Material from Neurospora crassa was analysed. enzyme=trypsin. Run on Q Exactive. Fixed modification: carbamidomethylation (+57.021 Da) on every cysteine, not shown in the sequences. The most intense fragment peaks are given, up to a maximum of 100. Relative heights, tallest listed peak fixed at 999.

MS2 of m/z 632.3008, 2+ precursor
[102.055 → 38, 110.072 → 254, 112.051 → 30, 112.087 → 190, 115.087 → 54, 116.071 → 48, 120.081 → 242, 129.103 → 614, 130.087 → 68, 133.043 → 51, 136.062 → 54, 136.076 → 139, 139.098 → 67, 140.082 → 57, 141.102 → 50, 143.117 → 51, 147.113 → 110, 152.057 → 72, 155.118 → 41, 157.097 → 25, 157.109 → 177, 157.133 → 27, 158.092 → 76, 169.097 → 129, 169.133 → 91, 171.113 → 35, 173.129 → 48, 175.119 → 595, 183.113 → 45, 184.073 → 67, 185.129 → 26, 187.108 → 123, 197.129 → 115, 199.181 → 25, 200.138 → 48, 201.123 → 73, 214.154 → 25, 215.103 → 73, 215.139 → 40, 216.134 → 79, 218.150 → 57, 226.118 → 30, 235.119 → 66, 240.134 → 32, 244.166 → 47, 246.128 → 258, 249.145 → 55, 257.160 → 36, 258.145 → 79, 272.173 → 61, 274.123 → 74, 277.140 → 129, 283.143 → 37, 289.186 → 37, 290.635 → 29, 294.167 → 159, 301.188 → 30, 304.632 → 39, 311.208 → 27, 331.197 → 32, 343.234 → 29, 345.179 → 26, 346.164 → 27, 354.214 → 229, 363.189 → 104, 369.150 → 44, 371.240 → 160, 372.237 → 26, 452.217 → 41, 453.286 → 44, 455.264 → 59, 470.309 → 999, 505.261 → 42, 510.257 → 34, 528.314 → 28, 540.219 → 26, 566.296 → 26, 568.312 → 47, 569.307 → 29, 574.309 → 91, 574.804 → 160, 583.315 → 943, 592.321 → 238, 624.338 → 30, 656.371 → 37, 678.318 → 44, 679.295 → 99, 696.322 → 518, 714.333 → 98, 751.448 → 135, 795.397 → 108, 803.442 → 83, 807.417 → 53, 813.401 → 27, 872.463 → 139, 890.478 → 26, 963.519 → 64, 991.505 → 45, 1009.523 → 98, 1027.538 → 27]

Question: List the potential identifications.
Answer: RHS(ph)FADVPVR
Confidence: near certain, 99%

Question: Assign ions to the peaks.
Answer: 175.119 y1+; 371.240 y3+; 470.309 y4+; 656.371 y6+; 803.442 y7+; 294.167 b2+; 157.109 y1-H2O+; 158.092 y1-NH3+; 257.160 y2-NH3+; 354.214 y3-NH3+; 453.286 y4-NH3+; 568.312 y5-NH3+; 872.463 y8-H3PO4+; 1009.523 y9-H3PO4+; 505.261 y9-H3PO4++; 277.140 b2-NH3+; 363.189 b3-H3PO4+; 510.257 b4-H3PO4+; 696.322 b6-H3PO4+; 795.397 b7-H3PO4+; 991.505 b9-H3PO4+; 583.315 p-H3PO4++; 169.133 int(VP-CO); 187.108 int(DV-CO); 197.129 int(VP); 215.103 int(DV); 110.072 imm(H); 112.087 imm(R-NH3); 120.081 imm(F)

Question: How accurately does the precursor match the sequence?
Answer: The m/z should be 632.3033 in theory, so the error is -4.0 ppm.

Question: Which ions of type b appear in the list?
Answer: b2.